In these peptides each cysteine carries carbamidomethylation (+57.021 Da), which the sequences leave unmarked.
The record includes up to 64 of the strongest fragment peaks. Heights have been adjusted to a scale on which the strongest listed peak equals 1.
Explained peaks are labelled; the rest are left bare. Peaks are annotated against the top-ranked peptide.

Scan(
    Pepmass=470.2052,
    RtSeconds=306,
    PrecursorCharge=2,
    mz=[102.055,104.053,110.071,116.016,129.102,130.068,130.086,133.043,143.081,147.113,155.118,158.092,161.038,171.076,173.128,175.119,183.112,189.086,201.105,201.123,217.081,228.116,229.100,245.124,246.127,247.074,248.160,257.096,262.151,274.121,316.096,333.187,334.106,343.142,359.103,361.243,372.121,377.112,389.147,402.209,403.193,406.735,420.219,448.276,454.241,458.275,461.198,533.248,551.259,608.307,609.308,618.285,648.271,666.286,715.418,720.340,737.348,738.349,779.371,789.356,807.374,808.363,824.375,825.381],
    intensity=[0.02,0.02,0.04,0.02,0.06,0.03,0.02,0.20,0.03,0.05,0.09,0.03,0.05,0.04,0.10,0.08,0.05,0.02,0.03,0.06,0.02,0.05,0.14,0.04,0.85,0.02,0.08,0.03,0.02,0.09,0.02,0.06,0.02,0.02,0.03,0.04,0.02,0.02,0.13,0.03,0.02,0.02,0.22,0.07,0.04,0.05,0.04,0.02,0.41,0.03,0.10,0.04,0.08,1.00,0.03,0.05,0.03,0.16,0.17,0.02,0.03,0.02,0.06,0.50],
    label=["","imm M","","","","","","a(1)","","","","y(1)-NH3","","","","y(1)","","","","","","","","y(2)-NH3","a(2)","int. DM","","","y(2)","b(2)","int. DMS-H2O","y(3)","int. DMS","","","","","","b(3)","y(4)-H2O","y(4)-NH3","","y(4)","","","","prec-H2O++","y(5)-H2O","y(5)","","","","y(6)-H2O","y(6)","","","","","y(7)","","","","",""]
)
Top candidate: CLDMSASR [very strong]
Modified residues: only the fixed ones; Order not fixed by the main ion series: none

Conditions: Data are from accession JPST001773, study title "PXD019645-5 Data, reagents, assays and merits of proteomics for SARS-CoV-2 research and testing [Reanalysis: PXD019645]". Proteins were cut into peptides with trypsin. Instrument of acquisition: Orbitrap Fusion Lumos.